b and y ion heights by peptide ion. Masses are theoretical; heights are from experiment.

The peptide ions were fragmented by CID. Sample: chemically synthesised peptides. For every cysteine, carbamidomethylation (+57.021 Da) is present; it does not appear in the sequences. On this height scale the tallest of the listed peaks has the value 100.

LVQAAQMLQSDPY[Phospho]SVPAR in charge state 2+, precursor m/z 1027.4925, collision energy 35
341.218 2 b3
343.209 63 y3
412.255 2 b4
442.277 6 y4
483.293 6 b5
529.309 7 y5
611.351 8 b6
656.800 1 y11(2+)
742.392 18 b7
772.339 3 y6
821.868 2 y14(2+)
855.476 30 b8
857.387 4 y15(2+)
869.392 100 y7
921.416 6 y16(2+)
970.950 10 y17(2+)
983.534 27 b9
984.419 55 y8
1070.566 16 b10
1071.451 66 y9
1185.593 31 b11
1199.509 3 y10
1312.593 23 y11
1443.634 11 y12
1525.676 3 b13
1571.692 1 y13
1612.708 2 b14
1642.729 3 y14
1711.776 40 b15
1713.767 17 y15
1879.866 3 b17

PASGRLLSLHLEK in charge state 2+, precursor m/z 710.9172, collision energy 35
276.155 6 y2
363.711 1 y6(2+)
389.239 11 y3
420.253 1 y7(2+)
469.252 4 b5
516.801 54 b10(2+)
526.298 15 y4
554.846 2 y9(2+)
573.343 43 b11(2+)
582.336 8 b6
583.356 3 y10(2+)
626.872 6 y11(2+)
637.864 100 b12(2+)
639.382 9 y5
662.391 4 y12(2+)
695.420 20 b7
726.414 9 y6
782.452 5 b8
839.499 2 y7
895.536 31 b9
952.583 5 y8
1032.595 27 b10
1145.679 24 b11
1252.737 2 y11
1274.722 5 b12

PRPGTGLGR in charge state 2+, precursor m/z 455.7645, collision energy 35
175.119 40 y1
254.161 40 b2
329.188 33 y7(2+)
368.709 27 b8(2+)
402.246 20 y4
408.235 13 b4
503.294 7 y5
509.283 13 b5
560.315 33 y6
566.305 27 b6
657.368 93 y7
679.389 67 b7
736.410 100 b8

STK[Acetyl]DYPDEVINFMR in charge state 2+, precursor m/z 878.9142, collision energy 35
306.159 3 y2
359.193 2 b3
453.228 6 y3
474.219 7 b4
567.271 23 y4
637.283 17 b5
642.308 1 y10(2+)
680.355 17 y5
734.336 1 b6
779.423 9 y6
784.874 19 y12(2+)
835.398 1 y13(2+)
849.362 1 b7
908.466 4 y7
978.405 4 b8
1023.493 4 y8
1077.474 8 b9
1120.546 100 y9
1190.558 10 b10
1283.609 20 y10
1304.600 4 b11
1398.636 16 y11
1451.669 4 b12
1582.709 4 b13